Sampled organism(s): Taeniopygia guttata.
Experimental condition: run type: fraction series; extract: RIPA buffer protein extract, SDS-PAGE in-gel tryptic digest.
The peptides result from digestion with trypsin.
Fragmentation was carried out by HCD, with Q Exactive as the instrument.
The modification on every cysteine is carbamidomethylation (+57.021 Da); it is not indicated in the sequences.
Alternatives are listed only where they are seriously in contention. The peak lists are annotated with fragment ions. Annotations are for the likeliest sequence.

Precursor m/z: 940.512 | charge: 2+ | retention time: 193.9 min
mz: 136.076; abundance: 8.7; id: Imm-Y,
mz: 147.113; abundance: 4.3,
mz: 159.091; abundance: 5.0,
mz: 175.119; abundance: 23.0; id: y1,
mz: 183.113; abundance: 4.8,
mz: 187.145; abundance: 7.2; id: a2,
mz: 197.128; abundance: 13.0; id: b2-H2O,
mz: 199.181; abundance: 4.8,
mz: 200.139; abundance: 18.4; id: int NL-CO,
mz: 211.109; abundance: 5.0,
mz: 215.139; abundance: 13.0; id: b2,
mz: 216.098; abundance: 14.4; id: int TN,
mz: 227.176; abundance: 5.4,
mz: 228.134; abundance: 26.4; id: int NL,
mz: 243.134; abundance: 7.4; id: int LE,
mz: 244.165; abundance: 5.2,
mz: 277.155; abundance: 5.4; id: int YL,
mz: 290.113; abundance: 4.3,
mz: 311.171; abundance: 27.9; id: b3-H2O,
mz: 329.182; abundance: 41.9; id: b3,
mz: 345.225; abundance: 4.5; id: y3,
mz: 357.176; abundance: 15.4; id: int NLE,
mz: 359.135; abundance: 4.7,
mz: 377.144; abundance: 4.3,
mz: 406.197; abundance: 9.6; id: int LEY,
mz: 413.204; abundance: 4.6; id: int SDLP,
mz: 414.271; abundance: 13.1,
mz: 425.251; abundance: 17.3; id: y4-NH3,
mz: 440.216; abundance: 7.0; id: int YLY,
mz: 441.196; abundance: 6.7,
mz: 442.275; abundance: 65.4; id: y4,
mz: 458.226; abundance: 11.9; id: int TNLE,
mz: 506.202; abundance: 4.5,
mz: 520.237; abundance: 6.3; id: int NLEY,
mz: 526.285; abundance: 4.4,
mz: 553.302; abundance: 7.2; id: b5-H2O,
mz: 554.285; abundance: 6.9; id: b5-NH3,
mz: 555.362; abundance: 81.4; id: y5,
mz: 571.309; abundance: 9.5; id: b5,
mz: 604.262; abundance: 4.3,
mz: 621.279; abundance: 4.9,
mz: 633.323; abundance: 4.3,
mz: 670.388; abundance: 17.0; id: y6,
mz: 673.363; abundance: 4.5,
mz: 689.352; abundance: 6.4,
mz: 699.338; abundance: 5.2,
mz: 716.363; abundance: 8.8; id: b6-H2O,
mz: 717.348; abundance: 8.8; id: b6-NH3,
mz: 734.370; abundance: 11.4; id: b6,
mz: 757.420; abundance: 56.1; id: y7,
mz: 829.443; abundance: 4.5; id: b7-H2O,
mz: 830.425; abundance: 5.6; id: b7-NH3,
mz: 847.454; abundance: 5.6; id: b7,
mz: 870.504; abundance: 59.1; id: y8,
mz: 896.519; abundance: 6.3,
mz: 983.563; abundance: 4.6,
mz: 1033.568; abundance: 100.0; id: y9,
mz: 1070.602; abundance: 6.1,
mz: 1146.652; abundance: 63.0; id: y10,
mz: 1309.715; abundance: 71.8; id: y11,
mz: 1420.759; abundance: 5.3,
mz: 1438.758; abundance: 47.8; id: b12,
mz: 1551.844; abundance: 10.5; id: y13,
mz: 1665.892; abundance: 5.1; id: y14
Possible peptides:
  LTNLEYLYLSDLPGIR | secure
Intensity explained: 88%
Backbone bonds with an ion: 12 of 15
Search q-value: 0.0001
Organism: Taeniopygia guttata
Observed mass: 1879.009 Da